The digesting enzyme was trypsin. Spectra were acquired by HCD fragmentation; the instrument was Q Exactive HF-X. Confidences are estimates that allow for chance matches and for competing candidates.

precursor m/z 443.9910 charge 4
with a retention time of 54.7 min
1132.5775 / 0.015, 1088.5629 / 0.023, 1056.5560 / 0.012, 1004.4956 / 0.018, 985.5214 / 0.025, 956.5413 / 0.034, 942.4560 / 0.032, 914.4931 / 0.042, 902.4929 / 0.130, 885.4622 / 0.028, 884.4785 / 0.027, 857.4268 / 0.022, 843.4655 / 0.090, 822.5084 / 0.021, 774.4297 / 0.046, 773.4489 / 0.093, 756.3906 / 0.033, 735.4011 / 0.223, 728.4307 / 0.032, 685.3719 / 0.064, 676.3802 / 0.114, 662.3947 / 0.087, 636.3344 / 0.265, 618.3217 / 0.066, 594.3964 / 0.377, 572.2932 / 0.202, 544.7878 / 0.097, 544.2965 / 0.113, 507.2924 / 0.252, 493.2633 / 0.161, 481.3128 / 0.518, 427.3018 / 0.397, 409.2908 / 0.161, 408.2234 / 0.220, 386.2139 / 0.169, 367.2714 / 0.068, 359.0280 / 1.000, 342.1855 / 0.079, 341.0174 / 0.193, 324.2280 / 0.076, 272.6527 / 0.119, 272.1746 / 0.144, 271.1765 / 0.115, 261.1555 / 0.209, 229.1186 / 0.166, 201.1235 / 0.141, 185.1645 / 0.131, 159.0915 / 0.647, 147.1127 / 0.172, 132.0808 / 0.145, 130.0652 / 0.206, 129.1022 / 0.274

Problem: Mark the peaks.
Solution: 129.1022: y1-H2O | 147.1127: y1 | 159.0915: immonium W | 386.2139: b3 | 544.2965: a4 | 544.7878: y8^2 | 572.2932: b4 | 685.3719: b5 | 773.4489: y6 | 884.4785: y7-H2O | 885.4622: y7-NH3 | 902.4929: y7 | 1088.5629: y8

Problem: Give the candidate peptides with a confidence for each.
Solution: RQTWLWEEDRILK - 99%
Another precursor seems to contribute: KAAPLIVEVFNK (3+, m/z 443.60): 261.1555: y2 | 271.1765: b3 | 408.2234: y3 | 481.3128: b5 | 507.2924: y4 | 594.3964: b6 | 636.3344: y5 | 735.4011: y6 | 822.5084: b8